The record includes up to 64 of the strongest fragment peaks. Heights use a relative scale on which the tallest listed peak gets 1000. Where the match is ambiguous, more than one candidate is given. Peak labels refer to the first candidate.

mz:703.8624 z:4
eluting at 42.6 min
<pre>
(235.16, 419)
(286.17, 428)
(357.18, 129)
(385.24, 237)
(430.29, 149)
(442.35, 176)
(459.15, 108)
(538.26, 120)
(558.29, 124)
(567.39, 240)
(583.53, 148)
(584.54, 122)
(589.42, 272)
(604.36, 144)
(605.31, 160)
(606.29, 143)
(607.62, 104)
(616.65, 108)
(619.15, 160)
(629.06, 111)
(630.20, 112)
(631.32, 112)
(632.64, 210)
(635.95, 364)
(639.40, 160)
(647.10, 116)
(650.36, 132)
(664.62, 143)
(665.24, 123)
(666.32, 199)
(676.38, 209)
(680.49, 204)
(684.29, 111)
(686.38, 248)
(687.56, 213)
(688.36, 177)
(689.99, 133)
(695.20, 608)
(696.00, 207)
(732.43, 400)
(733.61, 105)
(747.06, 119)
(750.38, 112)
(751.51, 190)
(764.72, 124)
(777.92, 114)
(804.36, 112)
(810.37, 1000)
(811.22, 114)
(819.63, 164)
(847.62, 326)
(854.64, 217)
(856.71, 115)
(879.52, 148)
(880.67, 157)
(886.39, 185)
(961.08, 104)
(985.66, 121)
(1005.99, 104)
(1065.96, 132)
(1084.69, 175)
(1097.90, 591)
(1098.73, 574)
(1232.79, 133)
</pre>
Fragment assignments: y4 at 538.26; y5 +Q at 666.32; y10(2+) at 639.40; y12(2+) +HI at 764.72; y19(2+) at 1097.90; y19(3+) at 732.43; y20(3+) +H at 777.92; y21(3+) +P at 810.37; y23(3+) +EV at 886.39; b3 +GVE at 286.17; b4 +V at 385.24; b6 +PH at 619.15; b18(3+) at 616.65; b19(2+) +Y at 1005.99
Leading candidate: GVEVPHPLISANAHIITPYHQTM[Oxidation]DR - confident, 99%
Modified residues: oxidation on M23 | Formula: C124H194N36O37S | Precursor mass error: +2.8 ppm | Bonds covered: 11 of 24 | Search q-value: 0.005 | From protein: Adenylosuccinate synthetase (purA, U1FC49) | Organism: Cutibacterium granulosum | Neutral mass: 2811.420 Da | Order not fixed by the main ion series: G1-V2, P7-A13, H14-I15, I16-P18, T22-R25

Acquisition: The sample is from Cutibacterium granulosum DSM 20700. Digest: trypsin. The instrument was Orbitrap Fusion Lumos, and the fragmentation method was CID. Low-resolution MS/MS; allow 0.5 m/z on fragment masses.